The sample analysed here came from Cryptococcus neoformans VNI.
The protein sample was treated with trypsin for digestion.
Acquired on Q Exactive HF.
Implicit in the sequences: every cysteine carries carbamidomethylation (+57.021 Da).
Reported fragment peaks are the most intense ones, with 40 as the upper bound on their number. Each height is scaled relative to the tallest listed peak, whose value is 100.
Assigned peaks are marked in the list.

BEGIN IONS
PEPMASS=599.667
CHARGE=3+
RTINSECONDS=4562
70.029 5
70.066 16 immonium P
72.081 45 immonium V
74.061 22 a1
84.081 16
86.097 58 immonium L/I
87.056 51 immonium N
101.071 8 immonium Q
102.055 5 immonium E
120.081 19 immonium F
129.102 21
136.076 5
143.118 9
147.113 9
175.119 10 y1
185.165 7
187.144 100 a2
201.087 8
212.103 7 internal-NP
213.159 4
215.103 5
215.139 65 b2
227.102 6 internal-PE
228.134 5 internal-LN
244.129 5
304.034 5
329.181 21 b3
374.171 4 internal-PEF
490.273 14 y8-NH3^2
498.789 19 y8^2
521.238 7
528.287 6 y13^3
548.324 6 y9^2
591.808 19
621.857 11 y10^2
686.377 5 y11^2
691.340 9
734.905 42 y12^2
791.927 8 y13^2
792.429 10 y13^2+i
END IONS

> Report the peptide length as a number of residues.
15 residues in total.

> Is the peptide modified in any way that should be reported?
Negative.

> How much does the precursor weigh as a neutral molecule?
In daltons, 1795.979, from (m/z − 1.00728) × 3.

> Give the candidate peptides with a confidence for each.
TLNPEFVPPQRPFVR, probability 99%